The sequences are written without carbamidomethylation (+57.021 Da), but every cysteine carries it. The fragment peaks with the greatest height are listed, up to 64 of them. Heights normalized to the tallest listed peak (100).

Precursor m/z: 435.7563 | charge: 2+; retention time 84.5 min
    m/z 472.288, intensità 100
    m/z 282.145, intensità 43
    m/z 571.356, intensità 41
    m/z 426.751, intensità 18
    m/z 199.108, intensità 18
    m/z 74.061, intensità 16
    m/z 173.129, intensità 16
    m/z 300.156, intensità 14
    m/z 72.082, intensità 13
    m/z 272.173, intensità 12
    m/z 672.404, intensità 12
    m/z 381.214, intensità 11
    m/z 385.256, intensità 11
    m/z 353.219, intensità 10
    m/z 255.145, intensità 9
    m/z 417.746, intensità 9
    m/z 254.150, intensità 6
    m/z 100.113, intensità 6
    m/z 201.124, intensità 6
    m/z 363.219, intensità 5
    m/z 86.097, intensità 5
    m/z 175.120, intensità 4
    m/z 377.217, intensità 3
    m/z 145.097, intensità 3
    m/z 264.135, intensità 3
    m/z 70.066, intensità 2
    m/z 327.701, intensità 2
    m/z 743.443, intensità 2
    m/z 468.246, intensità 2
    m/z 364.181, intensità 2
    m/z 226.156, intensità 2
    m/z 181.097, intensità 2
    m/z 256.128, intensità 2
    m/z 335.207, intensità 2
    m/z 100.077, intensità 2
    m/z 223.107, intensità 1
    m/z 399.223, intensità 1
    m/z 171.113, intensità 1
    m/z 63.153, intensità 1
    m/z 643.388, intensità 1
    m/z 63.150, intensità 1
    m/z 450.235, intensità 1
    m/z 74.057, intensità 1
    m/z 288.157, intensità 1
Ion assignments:
  175.120 y1 +R
  472.288 y4 +PSL
  672.404 y6 +LS
  199.108 b2 +TP
  399.223 b4 +LS
  327.701 y6-H2O^2+
  181.097 b2-H2O
  381.214 b4-H2O
  74.061 a1
  171.113 a2
  426.751 p-H2O^2+
  173.129 internal LS-CO
  201.124 internal LS
  70.066 P immonium
  86.097 L/I immonium
Shortlist:
- TPLSPSLR: uncertain
Observed mass: 869.498 Da

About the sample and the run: The sample under study is from Saccharomyces cerevisiae. Sample conditions: treatment: anti-FLAG pull-down (bait Xrn1-FLAG); extract: SDS-PAGE in-gel tryptic digest. Protein cleavage by trypsin. Spectra were recorded on Q Exactive using HCD fragmentation.